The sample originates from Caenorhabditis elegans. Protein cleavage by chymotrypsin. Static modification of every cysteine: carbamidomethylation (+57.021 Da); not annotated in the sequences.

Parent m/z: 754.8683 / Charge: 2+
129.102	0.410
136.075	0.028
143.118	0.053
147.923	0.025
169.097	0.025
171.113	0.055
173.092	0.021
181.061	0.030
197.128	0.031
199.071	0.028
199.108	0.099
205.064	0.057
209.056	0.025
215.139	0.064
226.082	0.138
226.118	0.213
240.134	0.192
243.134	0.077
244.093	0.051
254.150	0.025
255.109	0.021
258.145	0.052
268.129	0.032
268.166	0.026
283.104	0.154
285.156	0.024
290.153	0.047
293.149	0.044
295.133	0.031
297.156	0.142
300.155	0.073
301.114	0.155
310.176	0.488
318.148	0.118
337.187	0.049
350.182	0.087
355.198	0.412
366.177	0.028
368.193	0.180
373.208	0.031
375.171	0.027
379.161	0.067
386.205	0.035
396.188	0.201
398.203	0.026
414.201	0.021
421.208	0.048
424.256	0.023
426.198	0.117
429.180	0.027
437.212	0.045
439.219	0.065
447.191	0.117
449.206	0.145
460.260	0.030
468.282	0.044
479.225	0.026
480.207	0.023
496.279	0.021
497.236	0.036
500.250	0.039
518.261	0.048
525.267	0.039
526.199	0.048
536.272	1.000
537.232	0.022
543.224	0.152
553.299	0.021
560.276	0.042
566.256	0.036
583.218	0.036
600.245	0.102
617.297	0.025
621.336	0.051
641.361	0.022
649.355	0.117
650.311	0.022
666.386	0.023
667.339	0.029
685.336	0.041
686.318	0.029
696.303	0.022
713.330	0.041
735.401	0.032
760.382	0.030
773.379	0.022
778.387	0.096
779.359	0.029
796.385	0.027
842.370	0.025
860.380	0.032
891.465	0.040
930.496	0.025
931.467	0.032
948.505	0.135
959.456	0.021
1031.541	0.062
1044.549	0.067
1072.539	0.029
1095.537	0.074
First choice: ENGLM(+15.99)GIEIPEKY, almost certain
Share of listed intensity explained: 61% | Backbone bonds with an ion: 8 of 12 | Residues whose order the peaks leave open: E1-N2, G6-E8, K12-Y13
Fragment matches: immonium Y (136.08) | int. GL-CO (143.12) | int. GL (171.11) | int. M(+15.99)G (205.06) | int. IE-CO (215.14) | b(2)-H2O (226.08) | int. EK-H2O (240.13) | int. IE (243.13) | b(2) (244.09) | int. EK (258.15) | b(3)-H2O (283.10) | int. NGL (285.16) | y(2)-NH3 (293.15) | int. GIE (300.16) | b(3) (301.11) | y(2) (310.18) | int. GLM(+15.99) (318.15) | int. PEK-H2O (337.19) | int. PEK (355.20) | int. GLM(+15.99)G (375.17) | a(4) (386.21) | b(4)-H2O (396.19) | b(4) (414.20) | y(3)-H2O (421.21) | y(3) (439.22) | int. M(+15.99)GIE (447.19) | int. IPEK (468.28) | b(5)-CH4SO (497.24) | y(4)-H2O (518.26) | y(4) (536.27) | b(5)-H2O (543.22) | b(6)-H2O (600.25) | y(5) (649.36) | b(7)-CH4SO (667.34) | b(7)-H2O (713.33) | y(6)-H2O (760.38) | b(8)-CH4SO (796.39) | b(8)-H2O (842.37) | b(8) (860.38) | y(8)-H2O (930.50) | y(8) (948.51) | y(9)-CH4SO (1031.54) | y(9) (1095.54)